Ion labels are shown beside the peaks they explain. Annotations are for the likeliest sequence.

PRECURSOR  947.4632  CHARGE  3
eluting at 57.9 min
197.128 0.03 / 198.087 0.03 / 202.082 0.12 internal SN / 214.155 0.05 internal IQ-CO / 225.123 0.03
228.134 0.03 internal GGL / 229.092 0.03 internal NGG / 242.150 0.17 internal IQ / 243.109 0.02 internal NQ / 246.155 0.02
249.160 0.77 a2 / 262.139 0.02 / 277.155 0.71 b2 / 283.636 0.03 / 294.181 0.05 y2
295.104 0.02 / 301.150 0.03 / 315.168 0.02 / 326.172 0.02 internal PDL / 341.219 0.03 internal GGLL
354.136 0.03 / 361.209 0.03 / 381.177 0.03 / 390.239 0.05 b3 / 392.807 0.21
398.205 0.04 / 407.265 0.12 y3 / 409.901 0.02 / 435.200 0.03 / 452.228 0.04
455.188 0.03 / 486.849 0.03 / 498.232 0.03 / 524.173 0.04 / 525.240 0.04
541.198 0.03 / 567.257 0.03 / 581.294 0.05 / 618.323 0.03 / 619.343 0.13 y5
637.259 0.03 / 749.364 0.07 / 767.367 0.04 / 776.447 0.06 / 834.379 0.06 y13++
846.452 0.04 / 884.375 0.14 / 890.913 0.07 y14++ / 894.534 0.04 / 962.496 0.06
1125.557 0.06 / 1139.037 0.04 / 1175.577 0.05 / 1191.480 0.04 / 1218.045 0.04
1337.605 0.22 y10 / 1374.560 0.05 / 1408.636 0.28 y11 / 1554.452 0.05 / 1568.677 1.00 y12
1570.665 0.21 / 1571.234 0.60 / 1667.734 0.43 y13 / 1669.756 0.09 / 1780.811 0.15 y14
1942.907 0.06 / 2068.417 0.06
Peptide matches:
1. LYIQGGSNGGLLVC(cam)AC(cam)C(cam)NQRPDLFK | 90%
Mods: carbamidomethylation on C14, carbamidomethylation on C16 and carbamidomethylation on C17
Chemical formula: C121H194N36O37S3
Precursor mass error: +3.9 ppm
Intensity explained: 61%
Backbone bonds with an ion: 10 of 24
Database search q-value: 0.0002
Species: Schistosoma mansoni
Observed mass: 2839.368 Da
Residues the ladder does not order: L1-Y2, Q4-L11, C16-R20, P21-D22, F24-K25

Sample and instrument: The sample was taken from Schistosoma mansoni. The sample: material: esophageal fragment; time: adult, 45 days after mouse infection. Proteolytic enzyme: trypsin.